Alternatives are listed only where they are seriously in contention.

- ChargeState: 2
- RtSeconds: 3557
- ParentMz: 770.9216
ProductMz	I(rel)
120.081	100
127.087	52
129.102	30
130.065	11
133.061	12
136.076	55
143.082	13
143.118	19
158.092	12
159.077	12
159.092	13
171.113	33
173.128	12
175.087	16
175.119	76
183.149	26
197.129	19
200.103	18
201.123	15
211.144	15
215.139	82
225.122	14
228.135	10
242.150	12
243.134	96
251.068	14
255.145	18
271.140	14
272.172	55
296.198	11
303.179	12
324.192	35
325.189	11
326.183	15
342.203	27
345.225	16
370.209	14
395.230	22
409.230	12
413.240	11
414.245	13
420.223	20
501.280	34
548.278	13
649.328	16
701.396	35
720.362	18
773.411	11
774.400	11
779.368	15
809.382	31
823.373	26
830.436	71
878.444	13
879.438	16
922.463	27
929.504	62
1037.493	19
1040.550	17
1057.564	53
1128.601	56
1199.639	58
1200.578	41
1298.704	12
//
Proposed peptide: ELVAAQVESISAAPR
Probability correct: 99%
Intensity explained: 59%
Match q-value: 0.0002
Protein match: Uncharacterized protein (PTSG_10028, F2UPA7)
Neutral mass: 1539.829 Da
Stretches of unproven order: E1-L2, S9-I10
Annotated peaks: AA internal at 143.082, VA-28 internal at 143.118, y1-17 at 158.092, SA internal at 159.077, VA internal at 171.113, SI-28 internal at 173.128, y1 at 175.119, AQ internal at 200.103, SI internal at 201.123, a2 at 215.139, b2-18 at 225.122, QV internal at 228.135, VAA internal at 242.150, b2 at 243.134, y2-17 at 255.145, AAQ internal at 271.140, y2 at 272.172, b3-18 at 324.192, y3-17 at 326.183, b3 at 342.203, VAAQ internal at 370.209, b4-18 at 395.230, b4 at 413.240, y4 at 414.245, y5 at 501.280, y7 at 701.396, y8 at 830.436, y9 at 929.504, y10 at 1057.564, y11 at 1128.601, y12 at 1199.639, y13 at 1298.704

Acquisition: The protease used was trypsin.